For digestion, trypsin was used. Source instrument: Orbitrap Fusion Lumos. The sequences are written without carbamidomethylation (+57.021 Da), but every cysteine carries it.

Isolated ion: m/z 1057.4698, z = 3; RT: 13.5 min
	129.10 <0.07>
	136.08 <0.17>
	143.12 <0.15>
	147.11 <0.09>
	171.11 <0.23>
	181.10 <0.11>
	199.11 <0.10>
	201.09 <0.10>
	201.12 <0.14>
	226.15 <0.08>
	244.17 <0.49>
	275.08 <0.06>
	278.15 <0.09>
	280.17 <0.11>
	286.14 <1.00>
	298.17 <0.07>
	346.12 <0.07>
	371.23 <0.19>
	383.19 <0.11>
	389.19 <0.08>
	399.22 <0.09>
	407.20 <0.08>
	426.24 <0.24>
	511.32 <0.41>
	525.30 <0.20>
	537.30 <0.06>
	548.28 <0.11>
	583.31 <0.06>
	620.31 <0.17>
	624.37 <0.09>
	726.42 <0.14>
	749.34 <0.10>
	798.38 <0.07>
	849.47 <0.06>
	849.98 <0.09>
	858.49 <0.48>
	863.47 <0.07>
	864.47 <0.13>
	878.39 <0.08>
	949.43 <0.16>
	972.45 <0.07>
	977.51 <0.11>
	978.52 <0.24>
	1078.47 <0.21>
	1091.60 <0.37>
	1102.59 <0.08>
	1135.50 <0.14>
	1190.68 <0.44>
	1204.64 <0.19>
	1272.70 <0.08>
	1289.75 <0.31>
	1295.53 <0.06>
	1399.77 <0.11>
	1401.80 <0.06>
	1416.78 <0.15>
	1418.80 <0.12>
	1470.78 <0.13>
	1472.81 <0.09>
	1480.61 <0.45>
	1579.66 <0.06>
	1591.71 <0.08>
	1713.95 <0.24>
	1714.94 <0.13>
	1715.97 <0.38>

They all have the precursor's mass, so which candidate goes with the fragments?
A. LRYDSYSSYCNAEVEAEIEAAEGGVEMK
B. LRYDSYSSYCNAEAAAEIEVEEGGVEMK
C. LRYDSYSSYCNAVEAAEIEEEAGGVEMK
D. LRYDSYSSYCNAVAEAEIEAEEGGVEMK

D, which is LRYDSYSSYCNAVAEAEIEAEEGGVEMK. Count of matched b and y ions: 11 for A, 12 for B, 14 for C and 16 for D.

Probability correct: 99%
Labelled peaks:
y1: 147.11
y2: 278.15
y3: 407.20
y6: 620.31
y7: 749.34
y8: 878.39
y9: 949.43
y10: 1078.47
y15: 1591.71
b4: 548.28
b6: 798.38
b8: 972.45
b9: 1135.50
b10: 1295.53
b12: 1480.61
b13: 1579.66
y1-H2O: 129.10
y3-H2O: 389.19
int GVE: 286.14
int CNA: 346.12
imm Y: 136.08